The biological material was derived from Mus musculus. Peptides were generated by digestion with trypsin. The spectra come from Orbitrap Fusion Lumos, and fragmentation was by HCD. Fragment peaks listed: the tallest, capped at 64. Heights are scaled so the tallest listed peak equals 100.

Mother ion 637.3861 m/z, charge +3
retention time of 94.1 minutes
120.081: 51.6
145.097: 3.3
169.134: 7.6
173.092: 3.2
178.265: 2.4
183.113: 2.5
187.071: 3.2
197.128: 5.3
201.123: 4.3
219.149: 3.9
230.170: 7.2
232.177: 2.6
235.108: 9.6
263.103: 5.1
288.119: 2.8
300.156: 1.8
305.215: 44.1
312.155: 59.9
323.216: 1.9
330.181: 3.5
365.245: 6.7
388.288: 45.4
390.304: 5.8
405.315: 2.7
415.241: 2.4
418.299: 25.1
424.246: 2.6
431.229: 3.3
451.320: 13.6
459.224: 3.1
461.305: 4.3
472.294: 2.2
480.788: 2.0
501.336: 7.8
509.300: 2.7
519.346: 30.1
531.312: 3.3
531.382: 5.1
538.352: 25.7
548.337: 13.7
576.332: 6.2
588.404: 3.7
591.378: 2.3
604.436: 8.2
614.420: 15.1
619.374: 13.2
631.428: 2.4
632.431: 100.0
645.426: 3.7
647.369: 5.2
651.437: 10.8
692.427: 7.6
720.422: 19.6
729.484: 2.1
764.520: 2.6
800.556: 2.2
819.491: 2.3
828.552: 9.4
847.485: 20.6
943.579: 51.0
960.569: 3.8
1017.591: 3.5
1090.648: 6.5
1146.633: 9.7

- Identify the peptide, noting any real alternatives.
  1) [TMTpro]-LLNSDLGELISK[TMTpro] (prob. 99%)

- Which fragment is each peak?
  305.22 is tag ion, 390.30 is a1, 418.30 is b1, 451.32 is y1, 531.38 is b2, 538.35 is y2, 645.43 is b3, 651.44 is y3, 764.52 is y4, 819.49 is a5, 847.49 is b5, 960.57 is b6, 1017.59 is b7, 1146.63 is b8

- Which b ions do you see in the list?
  b1, b2, b3, b5, b6, b7 and b8.